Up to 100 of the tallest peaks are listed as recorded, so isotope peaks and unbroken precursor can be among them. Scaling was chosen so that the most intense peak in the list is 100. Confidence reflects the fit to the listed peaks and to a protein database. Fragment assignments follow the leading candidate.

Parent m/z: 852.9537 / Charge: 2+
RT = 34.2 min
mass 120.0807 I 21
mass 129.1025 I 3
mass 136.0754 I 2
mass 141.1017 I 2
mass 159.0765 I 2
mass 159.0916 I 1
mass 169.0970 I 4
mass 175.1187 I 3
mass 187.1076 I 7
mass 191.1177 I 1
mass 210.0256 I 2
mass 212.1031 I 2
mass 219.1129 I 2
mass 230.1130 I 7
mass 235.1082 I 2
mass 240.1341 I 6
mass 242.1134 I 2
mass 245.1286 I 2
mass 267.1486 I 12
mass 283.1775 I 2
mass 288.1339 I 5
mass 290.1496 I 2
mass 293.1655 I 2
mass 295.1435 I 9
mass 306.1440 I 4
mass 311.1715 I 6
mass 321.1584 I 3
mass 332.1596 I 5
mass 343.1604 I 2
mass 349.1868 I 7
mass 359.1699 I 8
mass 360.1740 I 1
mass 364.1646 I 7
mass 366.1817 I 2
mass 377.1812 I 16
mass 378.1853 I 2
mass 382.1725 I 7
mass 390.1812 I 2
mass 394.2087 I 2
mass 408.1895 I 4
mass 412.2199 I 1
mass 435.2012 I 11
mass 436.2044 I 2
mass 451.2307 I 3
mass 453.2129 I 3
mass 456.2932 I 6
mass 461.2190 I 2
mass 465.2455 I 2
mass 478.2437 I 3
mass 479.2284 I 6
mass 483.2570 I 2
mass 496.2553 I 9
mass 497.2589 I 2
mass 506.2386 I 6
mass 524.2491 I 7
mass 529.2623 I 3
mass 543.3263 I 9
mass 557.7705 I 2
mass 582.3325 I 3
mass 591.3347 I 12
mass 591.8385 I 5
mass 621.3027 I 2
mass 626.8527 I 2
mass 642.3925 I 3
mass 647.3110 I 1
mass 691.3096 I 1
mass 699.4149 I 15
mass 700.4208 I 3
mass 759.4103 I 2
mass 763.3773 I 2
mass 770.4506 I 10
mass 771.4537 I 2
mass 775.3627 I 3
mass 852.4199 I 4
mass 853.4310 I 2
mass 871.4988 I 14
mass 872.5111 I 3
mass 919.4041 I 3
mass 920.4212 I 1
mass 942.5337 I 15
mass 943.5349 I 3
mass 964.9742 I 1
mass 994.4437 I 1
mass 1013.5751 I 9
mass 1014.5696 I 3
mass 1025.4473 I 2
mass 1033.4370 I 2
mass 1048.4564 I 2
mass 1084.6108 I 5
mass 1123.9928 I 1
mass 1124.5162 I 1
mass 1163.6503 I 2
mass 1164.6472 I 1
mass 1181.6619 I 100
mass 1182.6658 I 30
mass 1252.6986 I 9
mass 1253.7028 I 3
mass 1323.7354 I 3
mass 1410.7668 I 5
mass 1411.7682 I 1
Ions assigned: 120.0807: F immonium, 141.1017: internal AP-28, 159.0765: internal SA, 169.0970: internal AP, 175.1187: y1, 187.1076: internal VS, 212.1031: internal SAA-18, 230.1130: internal SAA, 235.1082: internal FS, 240.1341: internal AAP, 267.1486: a2, 288.1339: internal FSA-18, 295.1435: b2, 306.1440: internal FSA, 311.1715: internal AAPA, 364.1646: b3-18, 377.1812: internal FSAA, 378.1853: internal FSAA 13C, 382.1725: b3, 412.2199: internal PAAAT, 435.2012: b4-18, 436.2044: b4-18 13C, 453.2129: b4, 456.2932: y4, 483.2570: internal PAAATA, 496.2553: a5, 497.2589: a5 13C, 506.2386: b5-18, 524.2491: b5, 543.3263: y5, 582.3325: y13-18^2, 591.3347: y13^2, 591.8385: y13^2 13C, 621.3027: b6, 626.8527: y14^2, 642.3925: y6, 699.4149: y7, 700.4208: y7 13C, 763.3773: b8, 770.4506: y8, 771.4537: y8 13C, 871.4988: y9, 942.5337: y10, 943.5349: y10 13C, 1013.5751: y11, 1014.5696: y11 13C, 1084.6108: y12, 1163.6503: y13-18, 1164.6472: y13-18 13C, 1181.6619: y13, 1182.6658: y13 13C, 1252.6986: y14, 1253.7028: y14 13C, 1323.7354: y15, 1410.7668: y16, 1411.7682: y16 13C
Best match: FFSAAPAAATAGVSPLAR
Chance of being right: 99%
Modified residues: none
Backbone bonds with an ion: 14 of 17
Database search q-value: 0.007
Specificity: one end was not made by the enzyme

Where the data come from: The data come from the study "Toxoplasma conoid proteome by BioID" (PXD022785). Sample source (organism): Toxoplasma gondii RH. The sample: strain: RH Δku80 TATi; material: tachyzoites; treatment: biotin; dose: 150 µM; time: 24 h; medium: ED1 medium in human foreskin fibroblasts; extract: streptavidin pulldown. Proteins were subjected to digestion with trypsin. Data were collected on Q Exactive.